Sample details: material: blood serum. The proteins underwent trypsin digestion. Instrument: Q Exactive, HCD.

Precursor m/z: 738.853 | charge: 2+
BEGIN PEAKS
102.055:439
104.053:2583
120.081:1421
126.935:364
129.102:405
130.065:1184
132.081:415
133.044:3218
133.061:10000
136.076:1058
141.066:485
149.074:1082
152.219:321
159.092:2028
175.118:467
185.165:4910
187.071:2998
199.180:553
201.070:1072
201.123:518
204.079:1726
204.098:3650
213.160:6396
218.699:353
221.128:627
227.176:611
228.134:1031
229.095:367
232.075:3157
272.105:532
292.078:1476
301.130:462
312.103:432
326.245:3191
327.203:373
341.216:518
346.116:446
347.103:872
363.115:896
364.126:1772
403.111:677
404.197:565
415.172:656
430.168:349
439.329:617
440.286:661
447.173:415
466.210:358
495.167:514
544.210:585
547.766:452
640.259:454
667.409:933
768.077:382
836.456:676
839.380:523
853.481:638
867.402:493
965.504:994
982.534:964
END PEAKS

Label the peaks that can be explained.
133.061 (y1); 204.098 (y2); 364.126 (y3); 495.167 (y4); 213.160 (b2); 326.245 (b3); 439.329 (b4); 667.409 (b6); 853.481 (b7); 982.534 (b8); 187.071 (y2-NH3); 346.116 (y3-H2O); 347.103 (y3-NH3); 836.456 (b7-NH3); 965.504 (b8-NH3); 185.165 (a2); 199.180 (internal II-CO); 204.079 (internal C(+57.02)A-CO); 227.176 (internal II); 228.134 (internal LN); 229.095 (internal NN); 232.075 (internal C(+57.02)A); 292.078 (internal MC(+57.02)); 301.130 (internal NW); 341.216 (internal ILN); 363.115 (internal MC(+57.02)A); 415.172 (internal NNW); 430.168 (internal NWE); 447.173 (internal WEM); 544.210 (internal NNWE); 102.055 (E immonium); 104.053 (M immonium); 133.044 (C(cam) immonium); 159.092 (W immonium)

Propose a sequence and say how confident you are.
VIILNNWEMC(+57.02)AN, probability 99%